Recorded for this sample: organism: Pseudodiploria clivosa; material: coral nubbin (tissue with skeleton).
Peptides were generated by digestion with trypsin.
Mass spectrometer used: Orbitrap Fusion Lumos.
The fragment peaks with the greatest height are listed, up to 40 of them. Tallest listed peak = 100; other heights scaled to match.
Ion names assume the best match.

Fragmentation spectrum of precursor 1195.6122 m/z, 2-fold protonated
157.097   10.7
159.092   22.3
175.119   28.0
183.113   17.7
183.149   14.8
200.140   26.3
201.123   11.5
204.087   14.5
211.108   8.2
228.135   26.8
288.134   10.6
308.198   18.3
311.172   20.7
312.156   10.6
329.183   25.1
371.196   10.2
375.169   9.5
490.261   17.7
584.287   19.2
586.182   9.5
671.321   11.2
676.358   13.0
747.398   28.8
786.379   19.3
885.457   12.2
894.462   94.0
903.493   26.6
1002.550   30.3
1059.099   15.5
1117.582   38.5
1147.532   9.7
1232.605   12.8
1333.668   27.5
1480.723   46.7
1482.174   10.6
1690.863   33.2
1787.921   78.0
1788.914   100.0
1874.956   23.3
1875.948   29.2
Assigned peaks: [(175.12, "y1 +R"), (490.26, "y4 +LSN[Deamidated]"), (676.36, "y6 +SV"), (747.40, "y7 +A"), (903.49, "y9 +GV"), (1002.55, "y10 +V"), (1875.95, "y18"), (228.14, "b2 +QV"), (329.18, "b3 +T"), (211.11, "b2-17"), (311.17, "b3-18"), (312.16, "b3-17"), (200.14, "a2"), (159.09, "imm W")]
Top candidate: QVTWTPPTFTDNVGVASVLSN[Deamidated]R, 85% / another sequence or form, 15%
Elemental formula: C106H164N28O35 | Share of listed intensity explained: 32% | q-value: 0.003